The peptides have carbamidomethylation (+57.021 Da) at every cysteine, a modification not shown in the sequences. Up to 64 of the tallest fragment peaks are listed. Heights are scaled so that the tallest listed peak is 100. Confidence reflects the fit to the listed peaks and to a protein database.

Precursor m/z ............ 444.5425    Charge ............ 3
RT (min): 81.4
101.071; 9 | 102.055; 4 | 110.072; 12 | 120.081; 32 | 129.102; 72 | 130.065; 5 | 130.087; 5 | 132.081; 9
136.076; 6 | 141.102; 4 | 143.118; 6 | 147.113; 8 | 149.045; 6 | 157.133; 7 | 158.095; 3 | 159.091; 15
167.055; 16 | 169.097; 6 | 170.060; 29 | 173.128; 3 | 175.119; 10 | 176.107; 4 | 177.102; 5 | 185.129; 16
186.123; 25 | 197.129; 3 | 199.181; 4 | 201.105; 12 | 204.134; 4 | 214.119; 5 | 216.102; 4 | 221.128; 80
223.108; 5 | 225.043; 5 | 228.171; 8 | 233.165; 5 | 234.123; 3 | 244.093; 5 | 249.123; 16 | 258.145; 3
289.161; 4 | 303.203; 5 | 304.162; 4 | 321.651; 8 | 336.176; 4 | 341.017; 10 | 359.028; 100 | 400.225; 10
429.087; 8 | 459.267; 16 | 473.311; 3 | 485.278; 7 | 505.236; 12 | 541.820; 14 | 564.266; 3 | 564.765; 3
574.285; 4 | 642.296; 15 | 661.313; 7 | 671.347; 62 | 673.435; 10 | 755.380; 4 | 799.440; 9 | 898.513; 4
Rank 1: WENFIHSENR (0.99)
Modified residues: none
Chemical formula: C59H82N18O18
Monoisotopic mass: 1330.6054 Da
Intensity explained: 16%
Cleavages seen: 5 of 9
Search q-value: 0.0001
Taxon: Homo sapiens
Neutral mass: 1330.606 Da
Residues whose order the peaks leave open: W1-F4, S7-E8
Assignments: 120.08: imm F, 642.30: y5, 159.09: imm W, 110.07: imm H, 505.24: y4, 175.12: y1, 321.65: y5^2, 289.16: y2, 755.38: y6, 102.06: imm E, 564.77: y9-H2O^2 isotope, 158.10: y1-NH3, 564.27: y9-H2O^2

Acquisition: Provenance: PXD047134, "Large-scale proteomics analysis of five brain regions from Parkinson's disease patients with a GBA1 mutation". Sample species: Homo sapiens. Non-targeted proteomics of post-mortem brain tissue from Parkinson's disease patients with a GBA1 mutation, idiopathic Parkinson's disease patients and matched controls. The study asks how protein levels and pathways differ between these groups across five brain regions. Tissue lysed in 5% SDS, S-Trap digestion with trypsin, nanoUPLC C18 (T3 HSS) 150 min gradient, Q Exactive HFX, data-dependent acquisition Top20. Sample details: material: brain tissue; clinical group: control. Cleavage enzyme: trypsin. The fragmentation method was HCD.